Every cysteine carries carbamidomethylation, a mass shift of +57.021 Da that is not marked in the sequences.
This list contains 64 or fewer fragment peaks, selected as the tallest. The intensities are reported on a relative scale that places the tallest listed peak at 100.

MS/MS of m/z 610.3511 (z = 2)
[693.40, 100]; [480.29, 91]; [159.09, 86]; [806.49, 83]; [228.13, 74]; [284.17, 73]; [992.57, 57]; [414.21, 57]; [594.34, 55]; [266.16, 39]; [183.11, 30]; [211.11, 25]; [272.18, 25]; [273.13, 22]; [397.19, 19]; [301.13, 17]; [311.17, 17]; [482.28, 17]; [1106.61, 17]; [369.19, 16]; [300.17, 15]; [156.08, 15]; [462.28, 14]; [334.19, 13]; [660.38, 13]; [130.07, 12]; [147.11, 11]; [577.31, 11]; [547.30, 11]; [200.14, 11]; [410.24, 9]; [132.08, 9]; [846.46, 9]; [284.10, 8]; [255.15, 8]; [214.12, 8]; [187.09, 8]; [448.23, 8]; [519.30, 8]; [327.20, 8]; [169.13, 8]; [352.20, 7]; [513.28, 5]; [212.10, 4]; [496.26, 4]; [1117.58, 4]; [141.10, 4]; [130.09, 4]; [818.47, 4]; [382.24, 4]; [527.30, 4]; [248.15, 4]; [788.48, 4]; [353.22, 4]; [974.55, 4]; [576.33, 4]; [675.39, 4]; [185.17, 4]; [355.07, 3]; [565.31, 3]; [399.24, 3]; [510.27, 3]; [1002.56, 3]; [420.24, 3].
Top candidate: INWLVNPVHK - secure, 99%
Modifications: none
Molecular formula: C58H90N16O13
Calculated mass: 1218.6873 Da
Precursor mass error: +0.3 ppm
Explained intensity: 81%
Bonds covered: 8 of 9
Source protein: Ribosomal protein L15 (KK1_001590, A0A151SKQ7)
Residues: 164-173
Measured neutral mass: 1218.688 Da
Peak identities: 147.11 -> y1; 284.17 -> y2; 480.29 -> y4; 594.34 -> y5; 693.40 -> y6; 806.49 -> y7; 992.57 -> y8; 1106.61 -> y9; 228.13 -> b2; 414.21 -> b3; 527.30 -> b4; 130.09 -> y1-NH3; 266.16 -> y2-H2O; 462.28 -> y4-H2O; 577.31 -> y5-NH3; 211.11 -> b2-NH3; 397.19 -> b3-NH3; 510.27 -> b4-NH3; 200.14 -> a2; 212.10 -> int NP; 214.12 -> int VN; 272.18 -> int WL-CO; 273.13 -> int NW-CO; 300.17 -> int WL; 301.13 -> int NW; 311.17 -> int VNP; 327.20 -> int LVN; 334.19 -> int PVH; 399.24 -> int WLV; 410.24 -> int VNPV; 448.23 -> int NPVH; 513.28 -> int NWLV; 159.09 -> Imm-W

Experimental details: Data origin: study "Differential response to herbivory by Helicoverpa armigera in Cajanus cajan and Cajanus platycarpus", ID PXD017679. The biological material was derived from Cajanus cajan. Recorded for this sample: material: leaf. Digest: trypsin. Spectra from Q Exactive HF.